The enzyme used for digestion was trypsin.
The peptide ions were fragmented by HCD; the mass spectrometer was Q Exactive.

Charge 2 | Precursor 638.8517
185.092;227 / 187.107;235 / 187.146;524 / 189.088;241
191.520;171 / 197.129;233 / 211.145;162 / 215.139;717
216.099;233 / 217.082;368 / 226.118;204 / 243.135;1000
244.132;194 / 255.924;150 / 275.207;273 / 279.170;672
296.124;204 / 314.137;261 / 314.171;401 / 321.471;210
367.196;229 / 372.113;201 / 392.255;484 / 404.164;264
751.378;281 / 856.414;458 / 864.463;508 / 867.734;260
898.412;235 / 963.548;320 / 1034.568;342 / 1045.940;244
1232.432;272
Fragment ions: 275.207: y2+ +KK, 751.378: y6+, 864.463: y7+ +L, 1034.568: y9+ +AV, 243.135: b2+ +LE, 314.171: b3+ +A, 215.139: a2+
Candidates, best first:
1. LEAVLNTTC[Carbamidomethyl]KK | 99%
Mods: carbamidomethylation on C9
Chemical formula: C54H97N15O18S
Explained intensity: 33%
Protein match: Zinc finger CCHC domain-containing protein 17 (ZCCHC17, Q9NP64)
Species: Homo sapiens
Order not shown by the fragments: L1-E2, N6-C9